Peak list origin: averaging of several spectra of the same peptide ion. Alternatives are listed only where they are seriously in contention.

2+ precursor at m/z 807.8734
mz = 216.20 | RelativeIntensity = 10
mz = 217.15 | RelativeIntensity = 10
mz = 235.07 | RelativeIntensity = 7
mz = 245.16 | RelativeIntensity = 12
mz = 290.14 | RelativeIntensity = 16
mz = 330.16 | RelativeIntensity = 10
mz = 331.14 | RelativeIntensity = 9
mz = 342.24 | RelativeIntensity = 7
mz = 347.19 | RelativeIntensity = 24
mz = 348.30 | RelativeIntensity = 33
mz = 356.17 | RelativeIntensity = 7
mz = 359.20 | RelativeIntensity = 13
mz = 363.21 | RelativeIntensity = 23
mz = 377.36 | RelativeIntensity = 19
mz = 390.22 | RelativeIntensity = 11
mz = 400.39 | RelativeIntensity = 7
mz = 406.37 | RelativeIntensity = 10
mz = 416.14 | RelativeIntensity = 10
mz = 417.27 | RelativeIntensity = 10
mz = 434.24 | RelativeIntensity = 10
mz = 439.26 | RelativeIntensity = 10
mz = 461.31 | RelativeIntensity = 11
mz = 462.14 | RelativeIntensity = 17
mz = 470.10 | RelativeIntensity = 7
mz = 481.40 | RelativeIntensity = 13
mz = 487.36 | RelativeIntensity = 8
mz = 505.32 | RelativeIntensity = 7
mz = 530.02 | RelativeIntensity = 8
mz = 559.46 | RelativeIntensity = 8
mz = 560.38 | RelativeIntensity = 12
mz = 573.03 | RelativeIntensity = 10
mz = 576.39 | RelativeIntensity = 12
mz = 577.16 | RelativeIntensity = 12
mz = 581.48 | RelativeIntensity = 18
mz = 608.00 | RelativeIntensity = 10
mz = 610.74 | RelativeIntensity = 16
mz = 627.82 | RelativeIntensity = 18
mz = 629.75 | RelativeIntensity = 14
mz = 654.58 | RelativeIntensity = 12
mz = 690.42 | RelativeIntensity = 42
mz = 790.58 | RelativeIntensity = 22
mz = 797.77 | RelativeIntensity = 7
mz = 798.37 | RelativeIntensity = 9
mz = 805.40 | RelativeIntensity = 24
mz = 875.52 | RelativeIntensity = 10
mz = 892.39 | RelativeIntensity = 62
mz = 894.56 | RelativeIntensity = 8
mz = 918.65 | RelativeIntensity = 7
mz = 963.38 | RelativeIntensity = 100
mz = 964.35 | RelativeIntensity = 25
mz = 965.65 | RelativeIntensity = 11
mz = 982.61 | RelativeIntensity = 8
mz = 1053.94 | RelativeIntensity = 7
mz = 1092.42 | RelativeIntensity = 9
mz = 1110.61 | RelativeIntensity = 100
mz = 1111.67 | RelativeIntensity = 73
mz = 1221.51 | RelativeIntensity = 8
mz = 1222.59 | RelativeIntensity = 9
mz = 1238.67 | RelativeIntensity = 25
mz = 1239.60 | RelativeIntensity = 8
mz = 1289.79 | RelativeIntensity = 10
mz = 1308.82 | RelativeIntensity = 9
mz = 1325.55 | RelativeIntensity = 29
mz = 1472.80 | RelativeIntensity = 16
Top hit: AAFSQFASDLDDATR
Probability correct: 99%
PTMs: none
Theoretical neutral mass: 1613.7322 Da
Share of listed intensity explained: 58%
Bonds covered: 11 of 14
Taxon: Escherichia coli
Peak identities:
1110.61	y10+
963.38	y9+
1111.67	y10+ iso1
892.39	y8+
690.42	y6+
1325.55	y12+
964.35	y9+ iso1
1238.67	y11+
347.19	y3+
805.40	y7+
377.36	b4+
462.14	y4+
1472.80	y13+
290.14	b3+
359.20	b4-H2O+
577.16	y5+
330.16	y3-NH3+
1092.42	y10-H2O+
487.36	b5-H2O+
1221.51	y11-NH3+
1239.60	y11+ iso1
559.46	y5-H2O+
505.32	b5+

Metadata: The sample was sourced from Escherichia coli. Note that fragmentation was by HCD. Fragments were measured at unit resolution, so match them within 0.5 m/z.